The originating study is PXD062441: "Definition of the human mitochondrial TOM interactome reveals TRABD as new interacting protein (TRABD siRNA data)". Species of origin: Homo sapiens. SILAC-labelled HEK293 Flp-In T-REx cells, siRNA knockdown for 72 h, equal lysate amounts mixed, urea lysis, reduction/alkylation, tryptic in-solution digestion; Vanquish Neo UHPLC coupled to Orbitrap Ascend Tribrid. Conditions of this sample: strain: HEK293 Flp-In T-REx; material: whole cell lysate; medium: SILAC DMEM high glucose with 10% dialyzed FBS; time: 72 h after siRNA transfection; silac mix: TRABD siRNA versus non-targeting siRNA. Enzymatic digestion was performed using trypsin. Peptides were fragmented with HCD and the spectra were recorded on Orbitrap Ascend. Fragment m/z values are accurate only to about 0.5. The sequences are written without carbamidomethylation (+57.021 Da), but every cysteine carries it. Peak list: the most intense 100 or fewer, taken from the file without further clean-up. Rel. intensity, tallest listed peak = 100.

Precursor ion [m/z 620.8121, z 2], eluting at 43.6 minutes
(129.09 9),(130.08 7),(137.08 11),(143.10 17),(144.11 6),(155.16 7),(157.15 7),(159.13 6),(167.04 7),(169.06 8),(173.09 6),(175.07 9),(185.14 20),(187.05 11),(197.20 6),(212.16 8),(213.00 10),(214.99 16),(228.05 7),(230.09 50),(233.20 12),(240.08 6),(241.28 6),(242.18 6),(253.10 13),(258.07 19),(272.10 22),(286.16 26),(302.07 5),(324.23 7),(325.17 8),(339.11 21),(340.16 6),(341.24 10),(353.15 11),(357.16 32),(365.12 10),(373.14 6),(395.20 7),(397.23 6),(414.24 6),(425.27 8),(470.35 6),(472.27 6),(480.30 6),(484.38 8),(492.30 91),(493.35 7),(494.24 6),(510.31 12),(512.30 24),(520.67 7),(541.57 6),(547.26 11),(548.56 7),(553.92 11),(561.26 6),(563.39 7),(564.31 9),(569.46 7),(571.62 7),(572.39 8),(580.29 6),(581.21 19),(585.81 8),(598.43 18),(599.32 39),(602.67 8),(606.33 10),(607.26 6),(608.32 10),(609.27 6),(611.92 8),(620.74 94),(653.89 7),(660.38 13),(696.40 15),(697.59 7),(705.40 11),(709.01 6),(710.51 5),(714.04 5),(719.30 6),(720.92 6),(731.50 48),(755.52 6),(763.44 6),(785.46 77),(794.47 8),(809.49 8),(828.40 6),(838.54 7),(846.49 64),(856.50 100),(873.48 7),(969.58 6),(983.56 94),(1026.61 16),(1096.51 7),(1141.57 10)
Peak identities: 185.14 (y1+), 286.16 (y2+), 512.30 (y4+), 599.32 (y5+), 785.46 (y6+), 856.50 (y7+), 969.58 (y8+), 1026.61 (y9+), 1141.57 (y10+), 214.99 (b2+), 272.10 (b3+), 167.04 (y1-H2O+), 397.23 (y3-H2O+), 197.20 (b2-H2O+), 187.05 (a2+), 357.16 (a4+), 611.92 (parent-H2O++), 159.13 (imm(W))
Proposed peptide: VDGIAWSPETR(+10.01)
Chance of being right: 99%
Competing matches: -
Mods: a heavy SILAC label on R11
Chemical formula: C48[13C]6H83N11[15N]4O18
Theoretical neutral mass: 1239.6123 Da
Mass error: -2.2 ppm
Cleavages seen: 9 of 10
Source protein: Nucleoporin Nup37 (NUP37, Q8NFH4)
Position in protein: 75-85
Protein's organism: Homo sapiens
Precursor neutral mass: 1239.610 Da
Order not fixed by the main ion series: P8-E9